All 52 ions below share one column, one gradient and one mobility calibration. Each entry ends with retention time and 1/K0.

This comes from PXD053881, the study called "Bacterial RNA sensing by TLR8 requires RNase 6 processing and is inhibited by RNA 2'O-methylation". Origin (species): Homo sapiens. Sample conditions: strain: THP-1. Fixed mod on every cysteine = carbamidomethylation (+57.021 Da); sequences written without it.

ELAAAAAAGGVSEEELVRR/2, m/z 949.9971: 49.8 min, 1/K0 1.274
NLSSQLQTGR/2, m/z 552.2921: 18.2 min, 1/K0 0.854
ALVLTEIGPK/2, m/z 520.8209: 54.8 min, 1/K0 0.844
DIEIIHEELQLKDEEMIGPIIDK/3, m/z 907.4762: 82.5 min, 1/K0 1.075
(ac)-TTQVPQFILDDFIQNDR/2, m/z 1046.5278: 94.0 min, 1/K0 1.190
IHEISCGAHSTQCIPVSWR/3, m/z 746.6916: 42.1 min, 1/K0 0.875
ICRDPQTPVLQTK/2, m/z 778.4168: 20.7 min, 1/K0 1.037
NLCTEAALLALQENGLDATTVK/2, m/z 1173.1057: 84.5 min, 1/K0 1.274
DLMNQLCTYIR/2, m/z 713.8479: 81.1 min, 1/K0 0.973
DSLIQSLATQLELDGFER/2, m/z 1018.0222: 94.8 min, 1/K0 1.163
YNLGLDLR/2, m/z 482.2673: 56.9 min, 1/K0 0.837
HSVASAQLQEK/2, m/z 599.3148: 7.2 min, 1/K0 0.922
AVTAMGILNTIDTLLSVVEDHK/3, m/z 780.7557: 95.4 min, 1/K0 1.021
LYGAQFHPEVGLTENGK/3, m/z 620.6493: 50.3 min, 1/K0 0.852
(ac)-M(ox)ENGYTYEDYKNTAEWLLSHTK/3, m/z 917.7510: 83.6 min, 1/K0 1.097
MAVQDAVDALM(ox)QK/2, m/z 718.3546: 63.8 min, 1/K0 0.975
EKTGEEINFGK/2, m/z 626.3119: 16.4 min, 1/K0 0.911
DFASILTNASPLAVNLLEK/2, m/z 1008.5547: 93.6 min, 1/K0 1.196
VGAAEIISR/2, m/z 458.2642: 25.8 min, 1/K0 0.777
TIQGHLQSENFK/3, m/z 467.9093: 19.6 min, 1/K0 0.810
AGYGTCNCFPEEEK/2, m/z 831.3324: 28.9 min, 1/K0 1.037
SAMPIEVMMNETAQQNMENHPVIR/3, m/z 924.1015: 75.9 min, 1/K0 0.964
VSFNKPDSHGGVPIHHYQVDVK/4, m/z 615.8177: 31.6 min, 1/K0 0.930
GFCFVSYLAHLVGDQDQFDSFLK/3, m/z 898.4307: 95.1 min, 1/K0 0.991
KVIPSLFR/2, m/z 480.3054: 38.3 min, 1/K0 0.815
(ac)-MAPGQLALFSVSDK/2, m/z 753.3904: 87.8 min, 1/K0 1.067
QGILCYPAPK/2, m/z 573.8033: 41.7 min, 1/K0 0.888
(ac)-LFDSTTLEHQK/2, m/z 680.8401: 50.2 min, 1/K0 1.002
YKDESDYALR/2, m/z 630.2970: 14.8 min, 1/K0 0.916
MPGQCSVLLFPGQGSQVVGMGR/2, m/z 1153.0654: 77.6 min, 1/K0 1.236
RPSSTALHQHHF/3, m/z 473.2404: 6.9 min, 1/K0 0.813
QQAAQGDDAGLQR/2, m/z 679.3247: 8.4 min, 1/K0 0.944
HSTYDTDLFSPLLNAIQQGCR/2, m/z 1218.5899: 86.8 min, 1/K0 1.281
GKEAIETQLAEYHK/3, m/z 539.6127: 25.4 min, 1/K0 0.801
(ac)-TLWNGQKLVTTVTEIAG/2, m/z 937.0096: 91.1 min, 1/K0 1.134
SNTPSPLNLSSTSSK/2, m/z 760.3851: 34.5 min, 1/K0 1.009
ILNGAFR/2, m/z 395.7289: 30.2 min, 1/K0 0.743
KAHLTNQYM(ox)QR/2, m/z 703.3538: 4.2 min, 1/K0 1.001
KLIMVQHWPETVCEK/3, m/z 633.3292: 45.2 min, 1/K0 0.843
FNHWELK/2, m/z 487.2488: 24.7 min, 1/K0 0.843
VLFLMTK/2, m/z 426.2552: 57.1 min, 1/K0 0.771
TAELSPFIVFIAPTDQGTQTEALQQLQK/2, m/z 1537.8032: 90.2 min, 1/K0 1.475
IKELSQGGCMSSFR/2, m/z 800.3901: 30.1 min, 1/K0 1.053
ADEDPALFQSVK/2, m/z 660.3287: 46.2 min, 1/K0 0.925
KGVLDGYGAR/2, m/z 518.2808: 17.8 min, 1/K0 0.860
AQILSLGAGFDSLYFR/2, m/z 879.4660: 87.2 min, 1/K0 1.112
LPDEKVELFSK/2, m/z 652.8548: 44.9 min, 1/K0 0.941
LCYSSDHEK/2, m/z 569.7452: 6.4 min, 1/K0 0.906
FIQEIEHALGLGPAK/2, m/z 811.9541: 79.3 min, 1/K0 1.115
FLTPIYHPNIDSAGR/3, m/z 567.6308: 54.3 min, 1/K0 0.885
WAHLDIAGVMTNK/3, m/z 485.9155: 63.0 min, 1/K0 0.743
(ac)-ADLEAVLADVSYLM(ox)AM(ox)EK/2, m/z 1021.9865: 95.3 min, 1/K0 1.313